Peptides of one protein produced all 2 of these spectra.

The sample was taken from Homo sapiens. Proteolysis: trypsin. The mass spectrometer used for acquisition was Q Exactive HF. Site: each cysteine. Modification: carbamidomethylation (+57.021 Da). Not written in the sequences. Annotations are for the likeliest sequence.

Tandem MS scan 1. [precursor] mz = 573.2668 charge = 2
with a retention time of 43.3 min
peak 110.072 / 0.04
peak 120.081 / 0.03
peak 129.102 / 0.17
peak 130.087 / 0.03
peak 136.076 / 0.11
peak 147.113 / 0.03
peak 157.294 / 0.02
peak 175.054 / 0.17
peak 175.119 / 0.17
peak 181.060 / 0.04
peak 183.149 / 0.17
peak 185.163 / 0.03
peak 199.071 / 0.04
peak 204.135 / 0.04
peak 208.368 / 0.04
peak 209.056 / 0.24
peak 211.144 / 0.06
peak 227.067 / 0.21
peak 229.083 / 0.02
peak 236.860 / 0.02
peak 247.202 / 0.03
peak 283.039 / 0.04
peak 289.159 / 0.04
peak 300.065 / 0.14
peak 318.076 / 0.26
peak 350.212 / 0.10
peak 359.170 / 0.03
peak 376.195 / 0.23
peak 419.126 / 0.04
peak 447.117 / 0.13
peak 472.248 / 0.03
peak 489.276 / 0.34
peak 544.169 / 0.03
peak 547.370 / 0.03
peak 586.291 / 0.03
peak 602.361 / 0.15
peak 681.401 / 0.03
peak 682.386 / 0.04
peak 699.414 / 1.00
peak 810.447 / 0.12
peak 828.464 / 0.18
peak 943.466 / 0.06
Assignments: y(6) = 699.414; y(4) = 489.276; b(2) = 318.076; y(3) = 376.195; y(7) = 828.464; a(1) = 175.054; y(1) = 175.119; internal PI-CO = 183.149; y(5) = 602.361; b(2)-H2O = 300.065; b(3) = 447.117; y(7)-H2O = 810.447; y(6)++ = 350.212; y(8) = 943.466; internal PI = 211.144; y(6)-NH3 = 682.386; a(3) = 419.126; y(2) = 289.159; y(6)-H2O = 681.401; y(8)++ = 472.248; b(4) = 544.169; y(3)-NH3 = 359.170
Likeliest peptide: [Acetyl]-CDEPILSNR, probability 0.90

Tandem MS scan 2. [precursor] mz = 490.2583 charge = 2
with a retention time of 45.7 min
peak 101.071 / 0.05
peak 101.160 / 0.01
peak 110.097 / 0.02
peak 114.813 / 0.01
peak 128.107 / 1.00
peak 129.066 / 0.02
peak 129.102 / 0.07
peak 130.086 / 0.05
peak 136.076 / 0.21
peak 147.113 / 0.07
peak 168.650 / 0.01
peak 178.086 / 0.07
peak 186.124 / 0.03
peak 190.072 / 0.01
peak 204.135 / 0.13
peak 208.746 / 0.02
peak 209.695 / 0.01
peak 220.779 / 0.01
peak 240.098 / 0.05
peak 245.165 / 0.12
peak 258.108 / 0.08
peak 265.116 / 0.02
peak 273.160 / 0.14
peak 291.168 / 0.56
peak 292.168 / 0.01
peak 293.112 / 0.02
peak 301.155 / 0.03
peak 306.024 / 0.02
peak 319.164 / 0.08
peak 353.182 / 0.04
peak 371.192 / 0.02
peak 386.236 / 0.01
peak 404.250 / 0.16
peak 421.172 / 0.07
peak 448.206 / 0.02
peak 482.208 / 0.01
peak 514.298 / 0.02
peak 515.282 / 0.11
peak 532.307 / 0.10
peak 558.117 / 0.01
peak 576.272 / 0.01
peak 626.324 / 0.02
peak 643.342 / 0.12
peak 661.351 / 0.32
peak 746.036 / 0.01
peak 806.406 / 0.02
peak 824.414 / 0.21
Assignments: a(1) = 128.107; y(3) = 291.168; y(6) = 661.351; y(7) = 824.414; Y immonium = 136.076; y(4) = 404.250; y(3)-H2O = 273.160; y(2) = 204.135; y(6)-H2O = 643.342; y(5)-NH3 = 515.282; y(5) = 532.307; internal EQ = 258.108; b(2) = 319.164; y(1)-H2O = 129.102; internal YEQ = 421.172; y(1) = 147.113; internal EQ-H2O = 240.098; y(1)-NH3 = 130.086; Q immonium = 101.071; internal EQL-H2O = 353.182; y(2)-H2O = 186.124; b(2)-H2O = 301.155; y(5)-H2O = 514.298; internal EQL = 371.192; internal YE = 293.112; b(3) = 448.206; internal YE-CO = 265.116; y(7)-H2O = 806.406; b(4) = 576.272; y(4)-H2O = 386.236
Likeliest peptide: [Acetyl]-LYEQLSGK, probability 0.85

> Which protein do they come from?
Phosphatidylethanolamine-binding protein 1 (PEBP1, P30086).

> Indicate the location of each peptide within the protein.
CDEPILSNR (133-141), LYEQLSGK (180-187).

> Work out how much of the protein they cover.
Sequence coverage is 9% (17 of 187 residues).